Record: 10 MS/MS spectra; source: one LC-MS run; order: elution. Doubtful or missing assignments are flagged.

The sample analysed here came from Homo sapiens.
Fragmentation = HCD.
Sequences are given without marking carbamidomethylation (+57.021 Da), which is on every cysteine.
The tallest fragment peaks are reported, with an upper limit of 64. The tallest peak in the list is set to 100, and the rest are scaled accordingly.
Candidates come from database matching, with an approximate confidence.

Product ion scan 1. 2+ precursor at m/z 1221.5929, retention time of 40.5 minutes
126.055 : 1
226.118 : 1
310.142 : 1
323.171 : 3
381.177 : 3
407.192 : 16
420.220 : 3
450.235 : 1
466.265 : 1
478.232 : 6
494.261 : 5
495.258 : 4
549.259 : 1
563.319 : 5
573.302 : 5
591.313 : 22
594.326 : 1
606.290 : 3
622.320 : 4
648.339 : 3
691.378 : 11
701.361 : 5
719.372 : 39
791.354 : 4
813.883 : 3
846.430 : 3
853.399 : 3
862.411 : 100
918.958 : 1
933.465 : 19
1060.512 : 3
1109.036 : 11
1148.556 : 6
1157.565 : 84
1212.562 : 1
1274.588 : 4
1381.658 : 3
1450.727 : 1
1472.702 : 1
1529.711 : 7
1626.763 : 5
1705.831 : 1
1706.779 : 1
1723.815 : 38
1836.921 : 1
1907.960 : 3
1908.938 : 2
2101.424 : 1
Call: GAPPPDALPPGPTPEDSPSLETGSR (prob. 99%)
Modifications: none
Explained intensity: 91%
Organism: Homo sapiens
Residues whose order the peaks leave open: G1-A2, D6-A7, P12-T13, P14-D16, P18-L20, E21-R25
Fragment matches: y17(2+) (862.41) | y23(2+) (1157.57) | b8 (719.37) | y17 (1723.82) | int. PPPDAL (591.31) | y9 (933.47) | int. PPPD (407.19) | y22(2+) (1109.04) | a8 (691.38) | y15 (1529.71) | y23-H2O(2+) (1148.56) | int. PPPDA (478.23) | b8-H2O (701.36) | y16 (1626.76) | int. PPDAL (494.26) | y12 (1274.59) | y16(2+) (813.88) | y17-H2O(2+) (853.40) | b5 (420.22) | y21(2+) (1060.51) | b7 (606.29) | int. PPDA (381.18) | b4 (323.17) | y8 (846.43) | b3 (226.12) | y18 (1836.92) | y17-NH3 (1706.78) | int. PPD (310.14) | int. PPGPT (450.24) | y18(2+) (918.96) | y5 (549.26) | y14 (1472.70)

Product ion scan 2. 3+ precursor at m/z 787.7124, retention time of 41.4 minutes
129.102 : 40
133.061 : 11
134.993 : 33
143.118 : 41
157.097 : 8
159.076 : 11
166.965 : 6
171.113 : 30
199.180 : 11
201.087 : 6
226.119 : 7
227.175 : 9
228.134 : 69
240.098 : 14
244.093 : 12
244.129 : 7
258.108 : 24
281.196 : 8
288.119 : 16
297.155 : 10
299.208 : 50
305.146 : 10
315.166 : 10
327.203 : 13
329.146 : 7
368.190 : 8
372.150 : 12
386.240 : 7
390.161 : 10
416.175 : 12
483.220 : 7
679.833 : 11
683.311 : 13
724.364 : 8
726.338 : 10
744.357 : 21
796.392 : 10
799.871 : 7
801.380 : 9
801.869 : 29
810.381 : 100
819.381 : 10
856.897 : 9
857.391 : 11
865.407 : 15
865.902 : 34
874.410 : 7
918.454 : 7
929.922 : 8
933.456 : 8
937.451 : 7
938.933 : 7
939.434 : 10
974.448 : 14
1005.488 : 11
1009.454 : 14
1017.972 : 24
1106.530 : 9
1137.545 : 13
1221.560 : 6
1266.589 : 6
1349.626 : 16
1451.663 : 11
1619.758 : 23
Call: GLGVSAEQPAGGAEGFHLHGVQEN (prob. 99%)
Modifications: none
Explained intensity: 79%
Organism: Homo sapiens
Residues whose order the peaks leave open: G1-L2, P9-A10, G11-A13, G15-F16, H19-V21, Q22-E23
Fragment matches: y16(2+) (810.38) | b3 (228.13) | a4 (299.21) | a2 (143.12) | int. GV-CO (129.10) | y17-NH3(2+) (865.90) | b2 (171.11) | y16-NH3(2+) (801.87) | y20(2+) (1017.97) | int. EQ (258.11) | y16 (1619.76) | int. SAE (288.12) | y17-H2O(2+) (865.41) | y19(2+) (974.45) | int. EQ-H2O (240.10) | y20-NH3(2+) (1009.45) | b4 (327.20) | y10 (1137.55) | y6 (683.31) | y2-H2O (244.09) | int. SAEQ (416.18) | y3-H2O (372.15) | y1 (133.06) | y14 (1451.66) | int. SA (159.08) | int. GVSA (315.17) | int. QPA (297.16) | y18(2+) isotope (939.43) | y3 (390.16) | y14(2+) (726.34) | y7 (796.39) | y16-H2O(2+) (801.38) | b23-NH3(2+) (1106.53) | int. GV (157.10) | b8-H2O (724.36) | y18-H2O(2+) (929.92) | y8 (933.46) | y17(2+) (874.41) | int. QP (226.12) | int. PAGGAE (483.22) | int. GVS (244.13) | int. AEQ (329.15) | y18(2+) (938.93) | y11 (1266.59) | int. AE (201.09)

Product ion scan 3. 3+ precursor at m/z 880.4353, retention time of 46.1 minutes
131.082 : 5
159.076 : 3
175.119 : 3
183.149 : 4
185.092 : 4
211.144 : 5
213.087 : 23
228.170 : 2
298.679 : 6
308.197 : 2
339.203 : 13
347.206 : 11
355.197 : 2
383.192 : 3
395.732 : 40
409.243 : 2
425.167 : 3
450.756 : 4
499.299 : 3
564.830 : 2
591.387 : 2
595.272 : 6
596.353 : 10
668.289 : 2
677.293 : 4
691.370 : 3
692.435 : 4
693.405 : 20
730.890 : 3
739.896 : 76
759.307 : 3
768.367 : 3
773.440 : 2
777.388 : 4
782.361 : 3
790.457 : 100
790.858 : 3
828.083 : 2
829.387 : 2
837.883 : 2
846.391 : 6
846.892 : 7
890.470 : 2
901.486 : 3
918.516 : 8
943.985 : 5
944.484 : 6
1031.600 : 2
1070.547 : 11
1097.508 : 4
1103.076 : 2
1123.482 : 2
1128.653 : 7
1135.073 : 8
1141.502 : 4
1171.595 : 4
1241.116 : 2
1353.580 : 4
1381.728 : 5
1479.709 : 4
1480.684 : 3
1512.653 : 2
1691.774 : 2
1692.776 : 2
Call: SAPDPDGLPHFM(ox)ETPLQPPPPVQR (prob. 90%)
Modifications: oxidation on M12
Explained intensity: 61%
Organism: Homo sapiens
Residues whose order the peaks leave open: S1-A2, P3-D4, P5-L8, P9-T14, P21-Q23
Fragment matches: y7 (790.46) | y7(2+) (395.73) | int. PD (213.09) | y6 (693.41) | int. PLQ (339.20) | y6(2+) (347.21) | y5 (596.35) | y20(2+) (1135.07) | y8 (918.52) | y10 (1128.65) | y16(2+) isotope (944.48) | int. PDPDGL (595.27) | y5(2+) (298.68) | a2 (131.08) | int. LP (211.14) | y16(2+) (943.99) | int. PD-CO (185.09) | int. LP-CO (183.15) | b2 (159.08) | y8-NH3 (901.49) | y4 (499.30) | int. PDGL (383.19) | int. PDPD (425.17) | y1 (175.12) | y20-CH4SO(2+) (1103.08) | y10(2+) (564.83) | y9 (1031.60) | y22(2+) (1241.12)

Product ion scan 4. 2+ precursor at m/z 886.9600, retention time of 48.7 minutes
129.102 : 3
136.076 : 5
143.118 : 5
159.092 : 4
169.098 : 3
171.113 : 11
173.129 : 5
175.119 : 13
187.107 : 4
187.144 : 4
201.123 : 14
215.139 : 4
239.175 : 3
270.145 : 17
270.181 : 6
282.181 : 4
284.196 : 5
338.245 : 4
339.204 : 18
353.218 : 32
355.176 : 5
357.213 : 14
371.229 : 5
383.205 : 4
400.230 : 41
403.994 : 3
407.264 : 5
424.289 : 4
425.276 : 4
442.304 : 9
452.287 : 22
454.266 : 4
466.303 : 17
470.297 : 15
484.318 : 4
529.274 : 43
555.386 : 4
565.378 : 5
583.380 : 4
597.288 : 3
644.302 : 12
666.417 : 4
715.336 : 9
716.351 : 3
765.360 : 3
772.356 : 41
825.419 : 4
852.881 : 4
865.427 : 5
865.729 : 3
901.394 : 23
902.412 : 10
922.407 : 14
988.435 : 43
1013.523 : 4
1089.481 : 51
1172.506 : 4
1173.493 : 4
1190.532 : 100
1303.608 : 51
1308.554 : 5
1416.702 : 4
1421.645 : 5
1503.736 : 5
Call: GLVSLLTTSEGADEPQR (prob. 90%)
Modifications: none
Explained intensity: 76%
Organism: Homo sapiens
Residues whose order the peaks leave open: G1-L2, P15-Q16
Fragment matches: y11 (1190.53) | y10 (1089.48) | y12 (1303.61) | y9 (988.44) | y4 (529.27) | y3 (400.23) | y7 (772.36) | y8 (901.39) | b5-H2O (452.29) | b4-H2O (339.20) | b5 (470.30) | int. SL (201.12) | b4 (357.21) | y1 (175.12) | y5 (644.30) | b2 (171.11) | y6 (715.34) | a5 (442.30) | b3 (270.18) | int. SL-CO (173.13) | b6-H2O (565.38) | y14 (1503.74) | a2 (143.12) | b6 (583.38) | y13 (1416.70) | int. LT-CO (187.14) | y11-H2O (1172.51) | a6 (555.39) | y3-NH3 (383.21) | int. VS (187.11) | b7-H2O (666.42) | y11-NH3 (1173.49) | int. LT (215.14) | int. VS-H2O (169.10)

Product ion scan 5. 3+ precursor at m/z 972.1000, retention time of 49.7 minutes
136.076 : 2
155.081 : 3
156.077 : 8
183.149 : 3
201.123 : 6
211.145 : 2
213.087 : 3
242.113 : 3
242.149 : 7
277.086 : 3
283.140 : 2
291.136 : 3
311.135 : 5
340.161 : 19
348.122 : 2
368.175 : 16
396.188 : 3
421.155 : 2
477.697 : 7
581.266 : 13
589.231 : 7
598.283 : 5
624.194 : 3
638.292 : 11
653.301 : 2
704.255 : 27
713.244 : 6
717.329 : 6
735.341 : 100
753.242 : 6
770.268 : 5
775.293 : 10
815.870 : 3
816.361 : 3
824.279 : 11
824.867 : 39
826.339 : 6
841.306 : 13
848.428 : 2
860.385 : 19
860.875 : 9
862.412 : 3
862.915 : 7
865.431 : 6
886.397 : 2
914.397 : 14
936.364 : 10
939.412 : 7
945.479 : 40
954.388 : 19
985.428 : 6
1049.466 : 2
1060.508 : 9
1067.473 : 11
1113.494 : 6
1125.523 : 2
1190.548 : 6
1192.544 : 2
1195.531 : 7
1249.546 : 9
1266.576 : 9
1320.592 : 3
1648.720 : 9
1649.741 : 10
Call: QSDYM(ox)EALLQAPGSSMEDPLPGPGSPSH (prob. 99%)
Modifications: oxidation on M5
Explained intensity: 71%
Organism: Homo sapiens
Residues whose order the peaks leave open: Q1-E6, P12-S15, M16-E17, P23-S25, P26-S27
Fragment matches: y8 (735.34) | y10 (945.48) | y17(2+) (824.87) | b8 (954.39) | y18(2+) (860.39) | y3 (340.16) | y8(2+) (368.18) | y6 (581.27) | b7 (841.31) | y7 (638.29) | b9 (1067.47) | b7-NH3 (824.28) | y17 (1648.72) | y11 (1060.51) | b11-NH3 (1249.55) | b11 (1266.58) | y1 (156.08) | b10 (1195.53) | int. LQ (242.15) | int. PGSSME (589.23) | y8-H2O (717.33) | b6-NH3 (753.24) | b6 (770.27) | int. PGS (242.11) | y13 (1320.59) | int. PG (155.08) | int. PGPGS (396.19) | b5-NH3 (624.19) | int. PL-CO (183.15) | y17-H2O(2+) (815.87) | int. DP (213.09) | int. M(ox)E (277.09) | y6(2+) (291.14) | b9-H2O (1049.47) | y9 (848.43) | immonium Y (136.08) | int. PL (211.15) | int. M(ox)EA (348.12)

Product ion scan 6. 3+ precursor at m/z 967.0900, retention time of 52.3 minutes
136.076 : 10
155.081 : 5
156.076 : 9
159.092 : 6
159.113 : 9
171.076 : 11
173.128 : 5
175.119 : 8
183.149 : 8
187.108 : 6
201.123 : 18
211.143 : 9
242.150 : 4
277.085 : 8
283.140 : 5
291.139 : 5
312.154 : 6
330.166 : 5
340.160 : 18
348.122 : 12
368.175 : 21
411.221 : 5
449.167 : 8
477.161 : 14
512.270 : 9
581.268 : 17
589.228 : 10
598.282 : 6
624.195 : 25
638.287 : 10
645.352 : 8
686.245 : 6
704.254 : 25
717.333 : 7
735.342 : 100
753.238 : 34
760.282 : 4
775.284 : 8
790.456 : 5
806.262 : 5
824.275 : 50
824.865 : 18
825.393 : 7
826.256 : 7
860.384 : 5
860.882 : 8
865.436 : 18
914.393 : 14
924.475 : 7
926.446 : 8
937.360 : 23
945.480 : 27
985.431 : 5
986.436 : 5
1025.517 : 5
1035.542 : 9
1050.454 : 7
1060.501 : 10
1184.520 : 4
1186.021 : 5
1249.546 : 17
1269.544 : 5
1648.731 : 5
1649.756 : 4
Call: Q(deam)SDYMEALLQAPGSSMEDPLPGPGSPSH (prob. 60%) or QSDYMEALLQ(deam)APGSSMEDPLPGPGSPSH (prob. 20%) or QSDYMEALLQAPGSSMEDPLPGPGSPSH picked at isotope +1 (prob. 5%)
Organism: Homo sapiens
Fragment matches, assuming the first: y8 (735.34) | y10 (945.48) | y8(2+) (368.18) | y17(2+) (824.87) | y3 (340.16) | y6 (581.27) | b4-H2O (477.16) | int. SME (348.12) | y11 (1060.50) | immonium Y (136.08) | y7 (638.29) | int. PGSSME (589.23) | y1 (156.08) | y18(2+) isotope (860.88) | y8-H2O (717.33) | y17 (1648.73) | y6(2+) (291.14) | y18(2+) (860.38)

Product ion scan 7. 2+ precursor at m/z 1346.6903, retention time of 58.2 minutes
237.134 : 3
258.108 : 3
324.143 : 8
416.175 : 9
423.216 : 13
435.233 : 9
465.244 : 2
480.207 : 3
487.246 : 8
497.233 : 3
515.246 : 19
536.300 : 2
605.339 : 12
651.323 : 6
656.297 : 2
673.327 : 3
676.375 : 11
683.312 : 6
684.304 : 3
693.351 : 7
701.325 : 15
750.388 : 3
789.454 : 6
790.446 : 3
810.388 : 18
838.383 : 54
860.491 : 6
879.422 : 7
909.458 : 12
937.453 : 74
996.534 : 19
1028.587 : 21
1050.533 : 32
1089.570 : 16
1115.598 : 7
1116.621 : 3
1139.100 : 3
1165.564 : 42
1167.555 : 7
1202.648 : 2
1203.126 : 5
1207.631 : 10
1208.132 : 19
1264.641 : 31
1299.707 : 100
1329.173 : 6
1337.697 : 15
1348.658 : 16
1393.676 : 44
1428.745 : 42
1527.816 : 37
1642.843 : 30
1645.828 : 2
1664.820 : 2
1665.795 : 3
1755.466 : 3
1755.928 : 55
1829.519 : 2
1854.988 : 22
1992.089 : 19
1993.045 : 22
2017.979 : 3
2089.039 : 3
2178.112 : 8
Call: ASEQVWHVLDVEPSSPAALAGLRPY (prob. 99%)
Modifications: none
Explained intensity: 86%
Organism: Homo sapiens
Residues whose order the peaks leave open: A1-E3, P16-A17, G21-L22, P24-Y25
Fragment matches: y13 (1299.71) | b8 (937.45) | y17 (1755.93) | b7 (838.38) | b12 (1393.68) | b10 (1165.56) | y14 (1428.75) | y15 (1527.82) | b9 (1050.53) | b11 (1264.64) | y16 (1642.84) | y18 (1854.99) | y10 (1028.59) | b23(2+) isotope (1208.13) | b5 (515.25) | y19(2+) (996.53) | a7 (810.39) | y20(2+) (1089.57) | b6 (701.33) | precursor-H2O(2+) (1337.70) | int. VWH (423.22) | a8 (909.46) | y5 (605.34) | y6 (676.38) | b23(2+) (1207.63) | y3 (435.23) | b4 (416.18) | y20 (2178.11) | int. WH (324.14) | b6-H2O (683.31) | y7 (789.45) | y8 (860.49) | y22(2+) (1203.13) | b5-H2O (497.23) | int. HV (237.13) | a6 (673.33) | y21(2+) (1139.10) | b6-NH3 (684.30) | int. EQ (258.11) | y12 (1202.65) | int. HVLD (465.24) | int. WHVL (536.30)

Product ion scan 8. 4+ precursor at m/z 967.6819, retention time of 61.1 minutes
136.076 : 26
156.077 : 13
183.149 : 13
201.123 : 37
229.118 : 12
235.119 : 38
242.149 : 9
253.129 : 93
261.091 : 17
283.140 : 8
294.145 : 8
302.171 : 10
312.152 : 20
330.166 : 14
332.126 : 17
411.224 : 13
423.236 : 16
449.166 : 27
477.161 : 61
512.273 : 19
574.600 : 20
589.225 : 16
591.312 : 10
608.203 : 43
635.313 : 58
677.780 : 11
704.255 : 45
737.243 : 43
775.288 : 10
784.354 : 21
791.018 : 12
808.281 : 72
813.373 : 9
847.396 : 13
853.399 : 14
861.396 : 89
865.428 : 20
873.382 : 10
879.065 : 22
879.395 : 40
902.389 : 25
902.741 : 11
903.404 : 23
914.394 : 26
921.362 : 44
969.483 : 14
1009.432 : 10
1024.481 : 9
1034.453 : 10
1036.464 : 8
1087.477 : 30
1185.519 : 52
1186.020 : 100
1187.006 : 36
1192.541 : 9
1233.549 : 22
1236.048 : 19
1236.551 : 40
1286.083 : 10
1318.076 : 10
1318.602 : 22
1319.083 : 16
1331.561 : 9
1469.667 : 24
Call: (pyro)-QSDYMEALLQAPGSSMEDPLPGPGSPSHSAPDPDGLPH (prob. 90%)
Modifications: cyclisation to pyroglutamate on the N-terminus
Explained intensity: 52%
Organism: Homo sapiens
Residues whose order the peaks leave open: Q1-Y4, P12-L20, P21-G22, P23-A30, P31-D32, P33-D34, G35-L36
Fragment matches: y2 (253.13) | y18(2+) (861.40) | b7 (808.28) | b4 (477.16) | y6 (635.31) | b8 (921.36) | b5 (608.20) | b6 (737.24) | y27(3+) isotope (879.40) | y2-H2O (235.12) | a4 (449.17) | immonium Y (136.08) | y27(3+) (879.07) | b11 (1233.55) | y16(2+) (784.35) | y18(3+) (574.60) | int. ME (261.09) | int. MEA (332.13) | y4 (423.24) | int. PGSSME (589.23) | y1 (156.08) | y8 (847.40) | y28(3+) (902.74) | y27(2+) (1318.08) | b9 (1034.45) | int. LQ (242.15)

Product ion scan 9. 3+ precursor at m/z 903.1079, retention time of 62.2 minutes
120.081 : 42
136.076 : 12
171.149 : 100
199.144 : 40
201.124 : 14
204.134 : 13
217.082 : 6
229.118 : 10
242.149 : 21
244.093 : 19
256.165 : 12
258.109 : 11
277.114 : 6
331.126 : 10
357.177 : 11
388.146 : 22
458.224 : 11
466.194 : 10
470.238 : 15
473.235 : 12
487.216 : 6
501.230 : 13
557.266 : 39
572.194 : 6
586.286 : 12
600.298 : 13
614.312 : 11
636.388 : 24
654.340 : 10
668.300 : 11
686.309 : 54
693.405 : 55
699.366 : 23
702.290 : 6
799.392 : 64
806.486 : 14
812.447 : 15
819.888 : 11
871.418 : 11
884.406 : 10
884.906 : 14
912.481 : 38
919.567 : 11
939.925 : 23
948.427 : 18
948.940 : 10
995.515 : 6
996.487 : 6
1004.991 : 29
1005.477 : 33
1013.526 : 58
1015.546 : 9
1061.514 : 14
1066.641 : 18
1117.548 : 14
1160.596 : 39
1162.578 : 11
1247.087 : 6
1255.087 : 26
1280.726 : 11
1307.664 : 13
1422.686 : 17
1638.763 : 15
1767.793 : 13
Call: VVGSDQILQESEDFFTLIESHEGK (prob. 99%)
Modifications: none
Explained intensity: 70%
Organism: Homo sapiens
Residues whose order the peaks leave open: S4-D5, S11-E12, H21-E22, G23-K24
Fragment matches: a2 (171.15) | y7 (799.39) | y9 (1013.53) | y6 (686.31) | immonium F (120.08) | b2 (199.14) | y10 (1160.60) | y5 (557.27) | y8 (912.48) | y22(2+) (1255.09) | y16-NH3(2+) (939.93) | b7 (699.37) | int. GSDQ (388.15) | int. QI (242.15) | int. DQ (244.09) | y16(2+) (948.43) | y12 (1422.69) | y14 (1638.76) | y4 (470.24) | b8 (812.45) | y15(2+) isotope (884.91) | y18(2+) (1061.51) | y11 (1307.66) | y2 (204.13) | y15 (1767.79) | b6 (586.29) | b3 (256.17) | y14(2+) (819.89) | b5 (458.22) | int. QE (258.11) | int. DQI (357.18) | y6-H2O (668.30) | int. SDQ (331.13) | y11(2+) (654.34) | y15(2+) (884.41) | y9-NH3 (996.49) | y9-H2O (995.52) | int. ES (217.08)

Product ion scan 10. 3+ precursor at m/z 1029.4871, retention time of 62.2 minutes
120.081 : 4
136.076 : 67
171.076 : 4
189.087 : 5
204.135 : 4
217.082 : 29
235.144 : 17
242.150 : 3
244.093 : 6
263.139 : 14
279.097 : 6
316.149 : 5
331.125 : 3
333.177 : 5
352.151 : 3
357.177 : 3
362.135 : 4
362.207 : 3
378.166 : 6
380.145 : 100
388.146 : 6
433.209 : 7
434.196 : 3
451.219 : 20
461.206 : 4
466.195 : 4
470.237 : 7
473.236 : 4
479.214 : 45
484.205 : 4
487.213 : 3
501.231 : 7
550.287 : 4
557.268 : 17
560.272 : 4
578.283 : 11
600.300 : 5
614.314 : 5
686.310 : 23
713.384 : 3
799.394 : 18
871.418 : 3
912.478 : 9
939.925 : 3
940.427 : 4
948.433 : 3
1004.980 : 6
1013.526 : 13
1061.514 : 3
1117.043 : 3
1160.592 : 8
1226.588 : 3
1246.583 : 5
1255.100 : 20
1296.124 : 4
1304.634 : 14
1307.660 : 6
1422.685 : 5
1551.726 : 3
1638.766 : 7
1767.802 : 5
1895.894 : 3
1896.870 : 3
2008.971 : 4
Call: TDYVVGSDQILQESEDFFTLIESHEGK (prob. 99%)
Modifications: none
Explained intensity: 91%
Organism: Homo sapiens
Residues whose order the peaks leave open: T1-D2, S7-Q9, G26-K27
Fragment matches: b3 (380.15) | immonium Y (136.08) | b4 (479.21) | b2 (217.08) | y6 (686.31) | y22(2+) (1255.10) | a4 (451.22) | y7 (799.39) | y5 (557.27) | int. YV-CO (235.14) | int. YV (263.14) | y23(2+) (1304.63) | y9 (1013.53) | b5 (578.28) | y8 (912.48) | y10 (1160.59) | y14 (1638.77) | y4 (470.24) | int. DYV (378.17) | y11 (1307.66) | int. GSDQ (388.15) | y17(2+) (1004.98) | int. DQ (244.09) | int. DY (279.10) | y15 (1767.80) | y3 (333.18) | y3-NH3 (316.15) | y12 (1422.69) | a2 (189.09) | y22-NH3(2+) (1246.58) | y16-NH3(2+) isotope (940.43) | y17 (2008.97) | a5 (550.29) | b4-H2O (461.21) | b5-H2O (560.27) | y2 (204.14) | y23-NH3(2+) (1296.12) | b3-H2O (362.14) | immonium F (120.08) | a3 (352.15) | int. QI (242.15) | y18(2+) (1061.51) | y21(2+) (1226.59) | int. SDQ (331.13) | y19-NH3(2+) (1117.04) | y16-NH3(2+) (939.93) | y13 (1551.73) | int. YVV (362.21) | int. DQI (357.18) | y16(2+) (948.43)